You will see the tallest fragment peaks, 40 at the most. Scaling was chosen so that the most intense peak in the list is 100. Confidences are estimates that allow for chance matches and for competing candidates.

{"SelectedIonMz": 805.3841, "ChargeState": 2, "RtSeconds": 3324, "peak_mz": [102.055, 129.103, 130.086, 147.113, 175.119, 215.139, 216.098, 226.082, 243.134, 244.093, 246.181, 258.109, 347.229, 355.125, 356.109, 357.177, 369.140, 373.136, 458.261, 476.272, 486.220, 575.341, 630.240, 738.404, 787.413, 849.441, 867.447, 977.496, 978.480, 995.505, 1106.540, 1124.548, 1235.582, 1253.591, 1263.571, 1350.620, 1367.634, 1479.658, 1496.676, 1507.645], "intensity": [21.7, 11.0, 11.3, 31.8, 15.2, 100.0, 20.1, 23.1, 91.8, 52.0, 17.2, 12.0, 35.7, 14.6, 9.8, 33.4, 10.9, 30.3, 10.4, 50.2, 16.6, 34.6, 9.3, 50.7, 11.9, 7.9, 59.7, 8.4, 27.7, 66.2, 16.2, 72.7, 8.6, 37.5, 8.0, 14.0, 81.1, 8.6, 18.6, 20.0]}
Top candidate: IENEEQEYVQ(deam)TVK (99%)
Monoisotopic mass: 1608.7519 Da
Precursor mass error: +1.1 ppm
Matched intensity: 92%
Protein's organism: Homo sapiens
Observed mass: 1608.754 Da
Order not fixed by the main ion series: none
Peaks accounted for:
215.139	a2
243.134	b2
1367.634	y11
1124.548	y9
995.505	y8
867.447	y7
244.093	int(EN)
738.404	y6
476.272	y4
1253.591	y10
347.229	y3
575.341	y5
357.177	b3
147.113	y1
373.136	int(ENE)
978.480	y8-NH3
226.082	int(EN-H2O)
102.055	imm. E
216.098	int(EN-CO)
1496.676	y12
246.181	y2
486.220	b4
1106.540	y9-H2O
355.125	int(ENE-H2O)
258.109	int(EQ)
130.086	y1-NH3
129.103	y1-H2O
458.261	y4-H2O
1479.658	y12-NH3
1235.582	y10-H2O
977.496	y8-H2O
849.441	y7-H2O

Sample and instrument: The sample derives from Homo sapiens. The sample: material: saliva; clinical group: healthy; fraction: 4. Peptides were fragmented with HCD.